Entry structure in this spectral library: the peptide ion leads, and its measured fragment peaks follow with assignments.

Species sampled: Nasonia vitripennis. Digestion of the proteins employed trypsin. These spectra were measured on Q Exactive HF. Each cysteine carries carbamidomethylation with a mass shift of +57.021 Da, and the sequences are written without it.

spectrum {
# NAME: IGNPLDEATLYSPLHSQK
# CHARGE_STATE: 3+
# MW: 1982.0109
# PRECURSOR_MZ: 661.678
m/z,I,ion
143.118,0.286,a2
147.113,0.342,y1
159.091,0.308,
171.113,0.495,b2
173.092,0.234,y3-NH3^2+
175.119,0.345,
183.149,0.351,
199.108,0.247,
227.103,0.324,
228.134,0.351,
235.075,0.343,
285.158,0.328,b3
326.170,0.436,int. PLD
362.203,0.309,y3
382.142,0.326,
425.260,0.208,
455.214,0.226,int. PLDE
499.262,0.316,y4
526.248,0.223,int. PLDEA
609.287,0.252,
627.296,0.197,int. PLDEAT
678.287,0.534,
709.398,0.990,y6
722.350,0.256,
796.431,0.885,y7
849.939,0.449,y15^2+
853.441,0.204,
868.366,0.212,
893.433,0.244,b9-H2O
935.464,0.213,y17^2+
940.423,0.497,
941.438,0.363,
959.495,1.000,y8
981.443,0.262,
984.442,0.215,
1037.567,0.270,
1072.571,0.323,y9
1097.531,0.203,
1173.617,0.389,y10
1244.668,0.185,y11
}
Confidence: very strong, 99%

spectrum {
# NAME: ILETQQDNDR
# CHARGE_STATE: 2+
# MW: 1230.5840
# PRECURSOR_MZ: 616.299
m/z,I,ion
86.097,0.877,L/I immonium
129.102,0.203,
147.112,0.085,
175.118,0.279,y1
199.180,1.000,a2
213.086,0.081,
214.844,0.097,
215.138,0.058,int. LE-CO
227.175,0.628,b2
243.133,0.106,int. LE
379.660,0.069,y6-NH3^2+
404.188,0.051,y3
519.216,0.094,y4
607.752,0.187,
629.263,0.055,y5-H2O
647.274,0.278,y5
775.331,0.167,y6
876.377,0.534,y7
987.409,0.087,y8-H2O
988.411,0.093,y8-H2O isotope
1005.424,0.893,y8
1118.508,0.166,y9
}
Confidence: very strong, 99%

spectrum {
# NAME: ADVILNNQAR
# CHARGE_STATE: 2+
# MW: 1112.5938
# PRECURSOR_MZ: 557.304
m/z,I,ion
84.081,0.133,
86.097,0.376,L/I immonium
102.055,0.045,
110.072,0.066,
129.102,0.282,
130.086,0.077,
141.066,0.037,
147.112,0.152,
159.077,0.052,a2
175.119,0.127,y1
185.165,0.177,int. VI-CO
187.071,0.122,b2
199.180,0.056,int. IL-CO
213.159,0.081,int. VI
218.150,0.184,
227.175,0.048,int. IL
240.134,0.041,
246.157,0.066,y2
253.165,0.086,
258.144,0.098,a3
270.193,0.051,
272.171,0.043,
286.139,0.584,b3
329.181,0.040,
353.218,0.047,
371.228,0.081,a4
399.223,0.109,b4
488.257,0.132,y4
585.273,0.037,y5-NH3
602.299,0.532,y5
652.376,0.048,
698.355,0.080,y6-NH3
715.383,1.000,y6
737.463,0.037,
765.467,0.067,
828.467,0.434,y7
842.453,0.067,
894.505,0.132,
927.531,0.054,y8
965.530,0.039,
}
Confidence: very strong, 99%

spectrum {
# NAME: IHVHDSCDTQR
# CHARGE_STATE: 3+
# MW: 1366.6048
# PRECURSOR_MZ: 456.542
m/z,I,ion
110.071,0.892,H immonium
129.102,0.471,
133.043,0.160,C(cam) immonium
166.061,0.516,
175.119,0.514,y1
185.165,0.240,
209.139,0.446,int. HV-CO
223.155,0.184,a2
234.123,0.210,
237.134,0.601,int. HV
251.150,0.388,b2
253.092,0.165,int. HD
288.631,0.183,
301.656,0.315,b5^2+
342.693,0.297,
356.181,0.236,
363.697,0.335,
367.137,0.204,
375.233,0.189,
404.224,0.528,y3
418.847,0.257,y10^3+
421.146,0.167,
434.234,0.337,
447.232,0.792,
447.727,1.000,
448.715,0.176,
474.301,0.204,
509.703,0.446,y8^2+
519.250,0.632,y4
547.319,0.249,
559.237,0.201,y9^2+
589.335,0.421,
627.769,0.388,y10^2+
679.279,0.415,y5
698.297,0.184,
766.311,0.405,y6
797.396,0.204,
798.376,0.165,
881.338,0.420,y7
1018.405,0.303,y8
}
Confidence: very strong, 99%